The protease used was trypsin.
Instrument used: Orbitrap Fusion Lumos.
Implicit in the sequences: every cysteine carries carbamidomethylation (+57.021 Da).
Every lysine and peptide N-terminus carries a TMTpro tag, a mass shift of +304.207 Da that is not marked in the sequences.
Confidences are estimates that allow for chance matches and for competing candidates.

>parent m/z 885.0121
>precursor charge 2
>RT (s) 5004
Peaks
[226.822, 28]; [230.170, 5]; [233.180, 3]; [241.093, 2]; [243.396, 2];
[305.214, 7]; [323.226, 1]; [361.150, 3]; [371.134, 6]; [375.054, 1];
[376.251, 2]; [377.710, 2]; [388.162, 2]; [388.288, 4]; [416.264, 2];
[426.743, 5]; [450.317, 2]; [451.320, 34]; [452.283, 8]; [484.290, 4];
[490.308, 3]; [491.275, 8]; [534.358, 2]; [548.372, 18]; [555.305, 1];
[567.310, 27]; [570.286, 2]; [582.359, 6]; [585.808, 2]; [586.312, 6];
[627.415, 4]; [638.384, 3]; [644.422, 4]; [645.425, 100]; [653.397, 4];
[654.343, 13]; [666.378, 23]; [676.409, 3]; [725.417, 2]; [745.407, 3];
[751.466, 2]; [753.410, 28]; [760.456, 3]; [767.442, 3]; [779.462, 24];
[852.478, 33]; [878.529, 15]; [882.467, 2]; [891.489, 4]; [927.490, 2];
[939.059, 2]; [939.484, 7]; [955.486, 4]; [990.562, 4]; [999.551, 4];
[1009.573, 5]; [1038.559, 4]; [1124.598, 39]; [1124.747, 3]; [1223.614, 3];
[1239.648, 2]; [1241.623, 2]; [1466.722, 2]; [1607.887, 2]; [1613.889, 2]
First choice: FDVIVMDPPK - 0.99
PTMs: only the fixed ones
Chemical formula: C70[13C]14H135N13[15N]4O21S
Calculated monoisotopic mass: 1768.0090 Da
Backbone bonds with an ion: 9 of 9
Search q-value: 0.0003
Observed mass: 1768.010 Da
Peak annotations: 305.214 -> tag ion, 451.320 -> y(1), 452.283 -> b(1), 548.372 -> y(2), 567.310 -> b(2), 627.415 -> y(3)-H2O, 638.384 -> a(3), 645.425 -> y(3), 666.378 -> b(3), 751.466 -> a(4), 760.456 -> y(4), 779.462 -> b(4), 878.529 -> b(5), 891.489 -> y(5), 990.562 -> y(6), 1009.573 -> b(6), 1124.598 -> b(7)
Looks chimeric with: ADYVVFNGSVGSLVGDNAMK (3+, m/z 884.47): 491.275 -> b(2), 582.359 -> y(2), 653.397 -> y(3), 654.343 -> b(3), 753.410 -> b(4), 767.442 -> y(4), 852.478 -> b(5), 882.467 -> y(5), 939.484 -> y(6), 999.551 -> b(6), 1038.559 -> y(7)